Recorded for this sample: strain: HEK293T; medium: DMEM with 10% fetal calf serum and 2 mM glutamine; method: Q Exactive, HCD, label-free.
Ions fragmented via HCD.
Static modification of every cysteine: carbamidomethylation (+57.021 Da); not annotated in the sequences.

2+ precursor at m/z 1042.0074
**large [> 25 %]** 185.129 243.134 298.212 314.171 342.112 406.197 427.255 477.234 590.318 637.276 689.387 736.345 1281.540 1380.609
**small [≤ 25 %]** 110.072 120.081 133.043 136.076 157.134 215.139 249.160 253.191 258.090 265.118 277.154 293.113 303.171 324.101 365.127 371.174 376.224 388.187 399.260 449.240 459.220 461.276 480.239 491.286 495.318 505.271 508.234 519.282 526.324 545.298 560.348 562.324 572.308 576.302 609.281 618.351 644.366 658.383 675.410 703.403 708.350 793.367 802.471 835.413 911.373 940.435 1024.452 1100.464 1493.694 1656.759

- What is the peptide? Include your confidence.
  IALEYIVPCLHEVGFCY
Reliability: 0.99

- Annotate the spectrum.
  110.072 = H immonium, 120.081 = F immonium, 133.043 = C(cam) immonium, 136.076 = Y immonium, 157.134 = a_2, 185.129 = b_2, 215.139 = int(LE-CO), 243.134 = int(LE), 249.160 = int(YI-CO), 258.090 = int(PC), 265.118 = int(EY-CO), 277.154 = int(YI), 293.113 = int(EY), 298.212 = b_3, 314.171 = int(ALE), 324.101 = y_2-H2O, 342.112 = y_2, 365.127 = int(GFC), 371.174 = int(PCL), 376.224 = int(YIV), 388.187 = int(LEY-H2O), 399.260 = a_4, 406.197 = int(LEY), 427.255 = b_4, 477.234 = int(ALEY), 508.234 = int(PCLH), 519.282 = int(LEYI), 562.324 = a_5, 572.308 = b_5-H2O, 590.318 = b_5, 637.276 = int(PCLHE), 675.410 = a_6, 703.403 = b_6, 736.345 = int(PCLHEV), 802.471 = b_7, 911.373 = y_7, 1024.452 = y_8, 1281.540 = y_10, 1380.609 = y_11, 1493.694 = y_12, 1656.759 = y_13

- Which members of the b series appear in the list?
  b2, b3, b4, b5, b6 and b7.

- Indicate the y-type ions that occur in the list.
  y2, y7, y8, y10, y11, y12 and y13.

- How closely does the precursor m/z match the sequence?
  The theoretical m/z is 1042.0050, which gives an error of +2.3 ppm.